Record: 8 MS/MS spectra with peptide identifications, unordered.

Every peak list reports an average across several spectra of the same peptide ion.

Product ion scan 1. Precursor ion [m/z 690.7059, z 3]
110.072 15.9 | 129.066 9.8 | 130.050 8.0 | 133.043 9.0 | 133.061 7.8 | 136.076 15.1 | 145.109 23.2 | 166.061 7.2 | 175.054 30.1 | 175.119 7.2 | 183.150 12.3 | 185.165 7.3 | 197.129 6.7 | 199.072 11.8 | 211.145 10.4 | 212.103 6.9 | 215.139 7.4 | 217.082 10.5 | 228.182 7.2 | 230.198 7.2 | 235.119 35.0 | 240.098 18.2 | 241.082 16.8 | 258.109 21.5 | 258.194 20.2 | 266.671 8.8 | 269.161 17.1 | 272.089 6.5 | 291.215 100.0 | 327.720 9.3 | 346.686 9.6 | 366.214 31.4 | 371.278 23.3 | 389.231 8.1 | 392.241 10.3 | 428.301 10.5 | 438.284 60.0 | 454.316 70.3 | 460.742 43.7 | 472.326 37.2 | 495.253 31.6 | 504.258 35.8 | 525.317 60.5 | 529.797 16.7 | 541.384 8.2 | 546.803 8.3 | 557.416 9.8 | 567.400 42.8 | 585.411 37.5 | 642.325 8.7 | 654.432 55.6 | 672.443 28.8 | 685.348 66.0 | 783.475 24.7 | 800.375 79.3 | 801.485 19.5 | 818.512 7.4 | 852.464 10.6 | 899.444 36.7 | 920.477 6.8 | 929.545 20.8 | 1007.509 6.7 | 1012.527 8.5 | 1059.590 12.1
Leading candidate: [iTRAQ4plex]-LITLSEQELVDC[Carbamidomethyl]SFK[iTRAQ4plex]
Confidence: high, 99%
Calculated monoisotopic mass: 2069.0958 Da
Intensity explained: 64%
Identified fragments: 291.215: y1 | 438.284: y2 | 525.317: y3 | 685.348: y4 | 800.375: y5 | 899.444: y6 | 1012.527: y7 | 258.194: b1 | 371.278: b2 | 472.326: b3 | 585.411: b4 | 672.443: b5 | 801.485: b6 | 929.545: b7 | 454.316: b3-18 | 567.400: b4-18 | 654.432: b5-18 | 783.475: b6-18 | 230.198: a1 | 557.416: a4 | 197.129: internal IT-18 | 199.072: internal SE-18 | 215.139: internal IT | 217.082: internal SE | 240.098: internal EQ-18 | 258.109: internal EQ | 133.043: Imm-C(cam) | 145.109: cleaved tag

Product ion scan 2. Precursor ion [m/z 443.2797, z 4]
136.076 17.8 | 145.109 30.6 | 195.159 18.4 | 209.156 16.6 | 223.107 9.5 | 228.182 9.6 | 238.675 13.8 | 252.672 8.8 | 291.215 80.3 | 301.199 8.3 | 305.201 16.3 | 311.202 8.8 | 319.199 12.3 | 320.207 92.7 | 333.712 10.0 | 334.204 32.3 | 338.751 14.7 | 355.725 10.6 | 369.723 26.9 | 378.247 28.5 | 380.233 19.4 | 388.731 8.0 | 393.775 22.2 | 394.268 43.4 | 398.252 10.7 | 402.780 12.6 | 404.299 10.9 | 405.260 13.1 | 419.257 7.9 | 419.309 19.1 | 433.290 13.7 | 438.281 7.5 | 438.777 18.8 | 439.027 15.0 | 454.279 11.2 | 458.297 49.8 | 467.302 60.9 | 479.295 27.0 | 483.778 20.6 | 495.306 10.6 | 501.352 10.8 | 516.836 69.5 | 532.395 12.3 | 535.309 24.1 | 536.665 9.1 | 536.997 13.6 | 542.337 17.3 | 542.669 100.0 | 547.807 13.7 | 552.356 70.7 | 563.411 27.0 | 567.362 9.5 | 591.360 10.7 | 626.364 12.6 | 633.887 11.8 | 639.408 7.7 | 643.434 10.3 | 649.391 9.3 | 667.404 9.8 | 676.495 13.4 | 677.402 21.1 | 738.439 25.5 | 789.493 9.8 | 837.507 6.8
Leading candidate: [iTRAQ4plex]-K[iTRAQ4plex]SYAVEQLK[iTRAQ4plex]K[iTRAQ4plex]
Confidence: high, 99%
Calculated monoisotopic mass: 1769.0898 Da
Intensity explained: 53%
Identified fragments: 291.215: y1 | 563.411: y2 | 676.495: y3 | 338.751: y3(2+) | 402.780: y4(2+) | 467.302: y5(2+) | 516.836: y6(2+) | 552.356: y7(2+) | 633.887: y8(2+) | 677.402: y9(2+) | 209.156: b1(2+) | 252.672: b2(2+) | 667.404: b3 | 334.204: b3(2+) | 738.439: b4 | 369.723: b4(2+) | 837.507: b5 | 419.257: b5(2+) | 483.778: b6(2+) | 547.807: b7(2+) | 394.268: y4-17(2+) | 458.297: y5-18(2+) | 649.391: b3-18 | 639.408: a3 | 438.777: precursor-18(4+) | 439.027: precursor-17(4+) | 136.076: Imm-Y | 145.109: cleaved tag

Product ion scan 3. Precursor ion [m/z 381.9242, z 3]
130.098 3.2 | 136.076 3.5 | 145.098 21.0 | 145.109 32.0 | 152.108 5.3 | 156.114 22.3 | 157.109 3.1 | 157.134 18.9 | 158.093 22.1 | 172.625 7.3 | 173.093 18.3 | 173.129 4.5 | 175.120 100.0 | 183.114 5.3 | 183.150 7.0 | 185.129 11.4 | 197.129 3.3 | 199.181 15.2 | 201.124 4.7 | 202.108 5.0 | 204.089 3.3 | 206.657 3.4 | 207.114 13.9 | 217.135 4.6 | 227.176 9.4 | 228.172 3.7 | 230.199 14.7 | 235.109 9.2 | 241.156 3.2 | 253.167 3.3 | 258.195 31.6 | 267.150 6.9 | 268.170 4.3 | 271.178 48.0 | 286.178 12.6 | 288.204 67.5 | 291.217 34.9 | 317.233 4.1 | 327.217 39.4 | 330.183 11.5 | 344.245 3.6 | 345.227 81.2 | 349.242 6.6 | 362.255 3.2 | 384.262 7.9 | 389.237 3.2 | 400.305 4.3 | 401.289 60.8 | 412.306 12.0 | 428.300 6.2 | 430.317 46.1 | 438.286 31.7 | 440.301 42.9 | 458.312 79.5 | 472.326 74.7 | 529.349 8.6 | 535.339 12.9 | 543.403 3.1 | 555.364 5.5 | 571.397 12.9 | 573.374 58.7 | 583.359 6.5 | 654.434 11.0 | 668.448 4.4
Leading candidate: [iTRAQ4plex]-ISILTAILR
Confidence: high, 99%
Calculated monoisotopic mass: 1142.7509 Da
Intensity explained: 79%
Identified fragments: 175.120: y1 | 288.204: y2 | 401.289: y3 | 472.326: y4 | 573.374: y5 | 258.195: b1 | 345.227: b2 | 458.312: b3 | 571.397: b4 | 157.109: y1-18 | 158.093: y1-17 | 271.178: y2-17 | 384.262: y3-17 | 555.364: y5-18 | 668.448: y6-18 | 327.217: b2-18 | 440.301: b3-18 | 654.434: b5-18 | 230.199: a1 | 317.233: a2 | 430.317: a3 | 543.403: a4 | 145.098: internal TA-28 | 157.134: internal AI-28 | 173.093: internal TA | 173.129: internal SI-28 | 183.114: internal SI-18 | 185.129: internal AI | 199.181: internal IL-28 | 201.124: internal SI | 227.176: internal IL | 268.170: internal LTA-18 | 286.178: internal LTA | 145.109: cleaved tag

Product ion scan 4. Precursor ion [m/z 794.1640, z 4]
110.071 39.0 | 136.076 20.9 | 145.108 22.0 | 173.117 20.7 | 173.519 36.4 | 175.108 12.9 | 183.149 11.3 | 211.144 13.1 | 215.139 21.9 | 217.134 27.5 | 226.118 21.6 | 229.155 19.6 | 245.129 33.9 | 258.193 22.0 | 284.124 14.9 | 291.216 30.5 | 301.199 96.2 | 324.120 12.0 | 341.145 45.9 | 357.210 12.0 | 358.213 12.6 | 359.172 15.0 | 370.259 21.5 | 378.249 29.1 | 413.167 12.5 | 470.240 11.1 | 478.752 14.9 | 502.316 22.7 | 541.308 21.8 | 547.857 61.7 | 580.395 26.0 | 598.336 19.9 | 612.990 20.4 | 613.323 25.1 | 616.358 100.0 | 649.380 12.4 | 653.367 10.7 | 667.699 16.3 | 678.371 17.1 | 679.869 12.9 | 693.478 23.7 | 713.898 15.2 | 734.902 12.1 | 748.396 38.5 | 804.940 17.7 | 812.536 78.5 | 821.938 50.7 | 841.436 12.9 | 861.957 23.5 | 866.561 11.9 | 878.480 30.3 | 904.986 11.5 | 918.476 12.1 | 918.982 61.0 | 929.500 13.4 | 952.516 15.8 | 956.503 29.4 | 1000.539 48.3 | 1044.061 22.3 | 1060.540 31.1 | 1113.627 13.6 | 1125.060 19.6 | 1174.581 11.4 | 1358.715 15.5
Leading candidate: [iTRAQ4plex]-LPFNPQDMSPFLSEEAIK[iTRAQ4plex]YHYSK[iTRAQ4plex]
Confidence: high, 99%
Calculated monoisotopic mass: 3172.6269 Da
Intensity explained: 40%
Identified fragments: 291.216: y1 | 378.249: y2 | 541.308: y3 | 678.371: y4 | 1113.627: y6 | 649.380: y8(2+) | 713.898: y9(2+) | 821.938: y11(2+) | 878.480: y12(2+) | 1000.539: y14(2+) | 1044.061: y15(2+) | 258.193: b1 | 502.316: b3 | 616.358: b4 | 956.503: b7 | 1174.581: b9 | 598.336: b4-18 | 341.145: internal PQD | 358.213: internal PFL | 359.172: internal PFN | 110.071: Imm-H | 136.076: Imm-Y | 145.108: cleaved tag

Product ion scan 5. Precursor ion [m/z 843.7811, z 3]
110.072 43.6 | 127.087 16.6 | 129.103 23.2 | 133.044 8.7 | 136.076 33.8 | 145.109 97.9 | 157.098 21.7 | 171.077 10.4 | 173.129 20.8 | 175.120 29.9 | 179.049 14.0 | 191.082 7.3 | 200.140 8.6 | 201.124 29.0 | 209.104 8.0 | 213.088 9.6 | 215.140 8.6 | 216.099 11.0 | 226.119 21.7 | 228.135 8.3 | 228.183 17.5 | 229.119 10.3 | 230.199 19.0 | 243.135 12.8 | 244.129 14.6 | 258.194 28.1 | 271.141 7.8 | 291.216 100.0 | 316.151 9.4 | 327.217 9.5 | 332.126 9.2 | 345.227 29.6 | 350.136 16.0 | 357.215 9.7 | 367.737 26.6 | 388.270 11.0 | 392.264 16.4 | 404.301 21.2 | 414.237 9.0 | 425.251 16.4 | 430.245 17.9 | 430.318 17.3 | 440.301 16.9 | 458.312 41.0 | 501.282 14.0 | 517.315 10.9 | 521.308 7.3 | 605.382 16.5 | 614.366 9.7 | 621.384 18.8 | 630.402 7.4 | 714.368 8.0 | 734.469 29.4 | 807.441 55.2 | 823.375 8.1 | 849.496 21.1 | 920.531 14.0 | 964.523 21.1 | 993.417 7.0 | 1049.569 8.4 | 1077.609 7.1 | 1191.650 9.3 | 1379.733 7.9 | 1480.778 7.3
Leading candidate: [iTRAQ4plex]-ISIFSDLETSTNIDDISSK[iTRAQ4plex]R
Confidence: high, 99%
Calculated monoisotopic mass: 2528.3213 Da
Intensity explained: 48%
Identified fragments: 175.120: y1 | 621.384: y4 | 734.469: y5 | 367.737: y5(2+) | 849.496: y6 | 425.251: y6(2+) | 964.523: y7 | 1077.609: y8 | 1191.650: y9 | 1379.733: y11 | 1480.778: y12 | 258.194: b1 | 345.227: b2 | 458.312: b3 | 605.382: b4 | 807.441: b6 | 920.531: b7 | 1049.569: b8 | 327.217: b2-18 | 440.301: b3-18 | 230.199: a1 | 430.318: a3 | 316.151: internal SDL | 332.126: internal FSD-18 | 350.136: internal FSD | 145.109: cleaved tag

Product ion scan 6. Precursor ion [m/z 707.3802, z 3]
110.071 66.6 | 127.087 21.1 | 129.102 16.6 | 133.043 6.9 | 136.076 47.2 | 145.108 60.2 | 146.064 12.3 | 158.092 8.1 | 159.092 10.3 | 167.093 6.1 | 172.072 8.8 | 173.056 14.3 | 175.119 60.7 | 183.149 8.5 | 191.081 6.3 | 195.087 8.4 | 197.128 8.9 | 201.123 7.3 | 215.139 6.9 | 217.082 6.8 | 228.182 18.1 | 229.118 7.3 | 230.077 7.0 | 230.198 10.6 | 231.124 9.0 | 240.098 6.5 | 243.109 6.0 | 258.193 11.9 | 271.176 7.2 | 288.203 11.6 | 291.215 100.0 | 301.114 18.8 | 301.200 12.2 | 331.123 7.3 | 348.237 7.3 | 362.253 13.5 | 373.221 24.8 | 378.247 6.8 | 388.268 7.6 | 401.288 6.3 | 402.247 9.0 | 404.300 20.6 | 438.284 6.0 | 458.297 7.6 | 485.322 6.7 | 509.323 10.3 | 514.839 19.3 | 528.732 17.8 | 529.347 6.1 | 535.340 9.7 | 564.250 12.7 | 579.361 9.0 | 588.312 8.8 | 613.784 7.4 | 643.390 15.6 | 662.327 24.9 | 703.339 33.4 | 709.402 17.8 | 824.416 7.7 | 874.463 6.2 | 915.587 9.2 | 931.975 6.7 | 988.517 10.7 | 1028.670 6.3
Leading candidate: [iTRAQ4plex]-LDTNDMEELK[iTRAQ4plex]NQIIR
Confidence: high, 99%
Calculated monoisotopic mass: 2119.1187 Da
Intensity explained: 36%
Identified fragments: 175.119: y1 | 288.203: y2 | 401.288: y3 | 529.347: y4 | 643.390: y5 | 915.587: y6 | 458.297: y6(2+) | 1028.670: y7 | 514.839: y7(2+) | 579.361: y8(2+) | 709.402: y10(2+) | 874.463: y13(2+) | 931.975: y14(2+) | 258.193: b1 | 373.221: b2 | 588.312: b4 | 703.339: b5 | 158.092: y1-17 | 271.176: y2-17 | 230.198: a1 | 331.123: internal DTN | 145.108: cleaved tag

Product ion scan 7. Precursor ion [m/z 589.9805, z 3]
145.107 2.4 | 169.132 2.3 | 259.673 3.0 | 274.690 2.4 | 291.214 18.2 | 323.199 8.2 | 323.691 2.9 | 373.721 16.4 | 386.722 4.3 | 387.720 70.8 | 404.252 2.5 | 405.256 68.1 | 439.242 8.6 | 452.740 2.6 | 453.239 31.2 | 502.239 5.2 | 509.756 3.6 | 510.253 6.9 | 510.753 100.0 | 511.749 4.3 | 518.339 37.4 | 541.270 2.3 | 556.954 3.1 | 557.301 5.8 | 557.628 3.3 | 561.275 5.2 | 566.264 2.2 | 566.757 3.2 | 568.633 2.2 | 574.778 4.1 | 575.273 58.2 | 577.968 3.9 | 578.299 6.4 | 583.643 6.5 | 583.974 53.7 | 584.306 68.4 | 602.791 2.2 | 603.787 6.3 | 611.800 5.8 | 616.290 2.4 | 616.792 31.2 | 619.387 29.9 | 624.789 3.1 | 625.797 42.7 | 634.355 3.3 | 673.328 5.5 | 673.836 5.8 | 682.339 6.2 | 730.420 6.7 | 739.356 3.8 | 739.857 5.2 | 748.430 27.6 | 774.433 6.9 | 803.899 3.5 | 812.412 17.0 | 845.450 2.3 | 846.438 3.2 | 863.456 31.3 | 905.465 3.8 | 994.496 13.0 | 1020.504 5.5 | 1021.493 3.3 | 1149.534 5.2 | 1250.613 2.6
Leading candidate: [iTRAQ4plex]-K[iTRAQ4plex]NNEMDETINK[iTRAQ4plex]
Confidence: high, 99%
Calculated monoisotopic mass: 1766.9198 Da
Intensity explained: 84%
Source protein: Uncharacterized protein PF3D7_1446700 (PF14_0444, Q8IL06)
Residues: 209-219
Organism: Plasmodium falciparum
Identified fragments: 291.214: y1 | 405.256: y2 | 518.339: y3 | 259.673: y3(2+) | 619.387: y4 | 748.430: y5 | 863.456: y6 | 994.496: y7 | 323.199: b3(2+) | 774.433: b4 | 387.720: b4(2+) | 905.465: b5 | 453.239: b5(2+) | 1020.504: b6 | 510.753: b6(2+) | 1149.534: b7 | 575.273: b7(2+) | 625.797: b8(2+) | 682.339: b9(2+) | 739.356: b10(2+) | 730.420: y5-18 | 845.450: y6-18 | 502.239: b6-17(2+) | 566.264: b7-18(2+) | 566.757: b7-17(2+) | 616.792: b8-18(2+) | 673.328: b9-18(2+) | 583.974: precursor-18(3+) | 584.306: precursor-17(3+) | 145.107: cleaved tag | 673.836: b9-18(2+)+i | 739.857: b10(2+)+i | 1021.493: b6+i

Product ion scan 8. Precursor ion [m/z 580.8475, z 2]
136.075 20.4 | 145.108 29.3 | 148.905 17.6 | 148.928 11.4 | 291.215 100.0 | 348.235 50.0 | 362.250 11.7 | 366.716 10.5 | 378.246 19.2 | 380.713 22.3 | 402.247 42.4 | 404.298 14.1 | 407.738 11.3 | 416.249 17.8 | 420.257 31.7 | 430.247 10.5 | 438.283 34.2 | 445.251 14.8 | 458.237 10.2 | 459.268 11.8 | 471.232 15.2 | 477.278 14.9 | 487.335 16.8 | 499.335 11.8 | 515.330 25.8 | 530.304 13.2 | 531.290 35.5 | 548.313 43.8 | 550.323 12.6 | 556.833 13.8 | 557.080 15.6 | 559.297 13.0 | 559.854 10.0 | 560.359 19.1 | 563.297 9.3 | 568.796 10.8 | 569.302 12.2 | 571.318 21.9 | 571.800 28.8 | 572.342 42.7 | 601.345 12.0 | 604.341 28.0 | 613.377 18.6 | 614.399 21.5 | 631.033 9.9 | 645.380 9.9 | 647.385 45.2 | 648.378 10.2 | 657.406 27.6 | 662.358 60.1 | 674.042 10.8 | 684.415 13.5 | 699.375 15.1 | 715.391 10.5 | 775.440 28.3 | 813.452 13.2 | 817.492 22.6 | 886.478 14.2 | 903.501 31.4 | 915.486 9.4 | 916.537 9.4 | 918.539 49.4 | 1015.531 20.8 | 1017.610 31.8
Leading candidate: [iTRAQ4plex]-IQLNAEGK[iTRAQ4plex]
Confidence: high, 99%
Calculated monoisotopic mass: 1159.6805 Da
Intensity explained: 35%
Identified fragments: 291.215: y1 | 348.235: y2 | 477.278: y3 | 548.313: y4 | 662.358: y5 | 775.440: y6 | 903.501: y7 | 499.335: b3 | 613.377: b4 | 684.415: b5 | 813.452: b6 | 459.268: y3-18 | 530.304: y4-18 | 531.290: y4-17 | 886.478: y7-17 | 145.108: cleaved tag

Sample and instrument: Taxon: Plasmodium falciparum. Tandem mass spectra were obtained by HCD.